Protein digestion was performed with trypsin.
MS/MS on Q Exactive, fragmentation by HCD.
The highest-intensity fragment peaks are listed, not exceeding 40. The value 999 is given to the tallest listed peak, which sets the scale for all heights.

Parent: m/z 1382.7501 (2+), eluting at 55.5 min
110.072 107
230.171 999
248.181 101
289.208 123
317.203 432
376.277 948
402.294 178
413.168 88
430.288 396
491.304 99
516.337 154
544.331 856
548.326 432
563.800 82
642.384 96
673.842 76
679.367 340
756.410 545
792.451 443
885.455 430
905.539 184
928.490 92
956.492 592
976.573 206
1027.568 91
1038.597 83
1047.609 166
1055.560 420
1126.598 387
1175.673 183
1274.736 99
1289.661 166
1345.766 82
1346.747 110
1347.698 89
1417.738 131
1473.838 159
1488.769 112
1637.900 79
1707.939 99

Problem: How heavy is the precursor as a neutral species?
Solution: Neutral mass = 2 × (m/z − 1.00728) = 2763.486 Da.

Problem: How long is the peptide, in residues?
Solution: Residue count: 23.

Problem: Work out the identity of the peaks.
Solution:
- y1, 376.277
- y2, 491.304
- y3, 548.326
- b1, 317.203
- b2, 430.288
- b3, 544.331
- b5, 756.410
- b6, 885.455
- b7, 956.492
- b8, 1055.560
- b9, 1126.598
- b10, 1289.661
- b13, 1488.769
- a1, 289.208
- a2, 402.294
- a3, 516.337
- a8, 1027.568
- int. PDEA, 413.168
- intact tag, 230.171

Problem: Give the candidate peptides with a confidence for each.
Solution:
- [+229.1629]-SINPDEAVAYGAAVQAAVLM[+15.9949]GDK[+229.1629] (confidence 0.90)

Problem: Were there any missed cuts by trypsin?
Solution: No missed sites.

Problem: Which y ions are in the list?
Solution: y1, y2 and y3.